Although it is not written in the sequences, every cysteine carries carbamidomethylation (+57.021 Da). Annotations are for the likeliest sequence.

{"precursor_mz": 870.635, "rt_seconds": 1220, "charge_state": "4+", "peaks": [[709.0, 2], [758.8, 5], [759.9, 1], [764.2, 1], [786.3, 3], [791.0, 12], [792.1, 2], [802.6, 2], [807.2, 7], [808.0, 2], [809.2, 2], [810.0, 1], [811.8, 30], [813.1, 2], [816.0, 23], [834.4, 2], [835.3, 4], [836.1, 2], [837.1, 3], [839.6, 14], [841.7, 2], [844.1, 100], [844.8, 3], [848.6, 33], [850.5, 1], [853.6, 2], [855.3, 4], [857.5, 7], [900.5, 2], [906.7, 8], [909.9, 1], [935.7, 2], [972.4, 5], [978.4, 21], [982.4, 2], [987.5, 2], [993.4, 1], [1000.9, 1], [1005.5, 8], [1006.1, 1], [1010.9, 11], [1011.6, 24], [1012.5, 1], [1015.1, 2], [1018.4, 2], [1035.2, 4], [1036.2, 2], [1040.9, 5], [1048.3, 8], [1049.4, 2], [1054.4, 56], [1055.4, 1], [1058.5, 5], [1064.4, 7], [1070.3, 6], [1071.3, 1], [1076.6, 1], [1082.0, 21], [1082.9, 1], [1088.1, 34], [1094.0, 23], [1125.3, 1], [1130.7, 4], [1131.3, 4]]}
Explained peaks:
  978.4 y9
  1094.0 y31³⁺
  844.1 b16²⁺
  816.0 b23³⁺
  1054.4 b30³⁺
  1088.1 b31³⁺ +T
Peptide matches:
1. AEASSGDHPTDTEMKEEQKSNTAGSQSQVETEA [secure]
Molecular formula: C137H219N41O63S; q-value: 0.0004; Protein: Peptidyl-prolyl cis-trans isomerase FKBP4 (FKBP4, Q02790); Location: 427-459; Species: Homo sapiens; Order taken from the database: A1-E2, A3-E16, E17-A23, S25-E30, E32-A33

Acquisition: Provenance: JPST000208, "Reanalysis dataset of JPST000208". Sample organism: Homo sapiens. The protein sample was treated with trypsin for digestion. The instrument used was LTQ Orbitrap Velos. Low-resolution MS/MS; allow 0.5 m/z on fragment masses.